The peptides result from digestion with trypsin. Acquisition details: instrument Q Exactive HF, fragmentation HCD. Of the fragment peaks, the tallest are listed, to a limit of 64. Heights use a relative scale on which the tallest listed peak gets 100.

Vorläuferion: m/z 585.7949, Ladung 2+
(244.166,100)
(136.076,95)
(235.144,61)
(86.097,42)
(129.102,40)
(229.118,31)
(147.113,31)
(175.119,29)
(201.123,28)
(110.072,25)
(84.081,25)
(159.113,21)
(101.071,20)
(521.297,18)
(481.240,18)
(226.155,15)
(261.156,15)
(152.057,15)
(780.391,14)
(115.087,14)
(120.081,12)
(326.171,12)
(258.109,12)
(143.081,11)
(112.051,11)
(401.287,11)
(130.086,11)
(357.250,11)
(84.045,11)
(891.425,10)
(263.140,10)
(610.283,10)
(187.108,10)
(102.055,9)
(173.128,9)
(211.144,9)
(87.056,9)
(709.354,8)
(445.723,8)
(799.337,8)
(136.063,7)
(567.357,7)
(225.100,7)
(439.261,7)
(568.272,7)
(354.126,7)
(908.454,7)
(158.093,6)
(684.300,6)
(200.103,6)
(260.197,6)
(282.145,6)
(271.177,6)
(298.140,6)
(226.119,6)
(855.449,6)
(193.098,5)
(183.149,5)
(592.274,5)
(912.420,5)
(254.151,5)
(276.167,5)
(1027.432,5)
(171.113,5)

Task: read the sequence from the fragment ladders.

The precursor appears at m/z 585.7949 with charge 2+; its neutral mass is 1169.575 Da.

y series (read from the C-terminus; start 19.018, water plus a proton):
y1 147.113: +128.095 = K
y2 261.156: +114.043 = N
y4 481.240: +220.084 = a gap that may be G + Y (this step gives no order)
y5 610.283: +129.043 = E
y6 709.354: +99.071 = V
y7 780.391: +71.037 = A
y8 908.454: +128.063 = Q
Final y -> MH+: 262.13 = a gap that may be V + Y (this step gives no order)

Result: [gap 262.13]QAVE[gap 220.084]NK, incomplete where a mass is shown.

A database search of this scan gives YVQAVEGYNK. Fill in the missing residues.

Gap 262.13 -> YV (262.132)
Gap 220.084 -> GY (220.085)
Calculated mass 1169.572 Da; observed 1169.575 Da.

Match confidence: secure
Annotated peaks: imm(Y) at 136.076, a2 at 235.144, y1-H2O at 129.102, y1 at 147.113, imm(K-NH3) at 84.081, imm(Q) at 101.071, y4 at 481.240, y2 at 261.156, y7 at 780.391, y1-NH3 at 130.086, imm(E-H2O) at 84.045, y8-NH3 at 891.425, b2 at 263.140, y5 at 610.283, imm(E) at 102.055, imm(N) at 87.056, y6 at 709.354, y8-H2O 2+ at 445.723, y8 at 908.454, y5-H2O at 592.274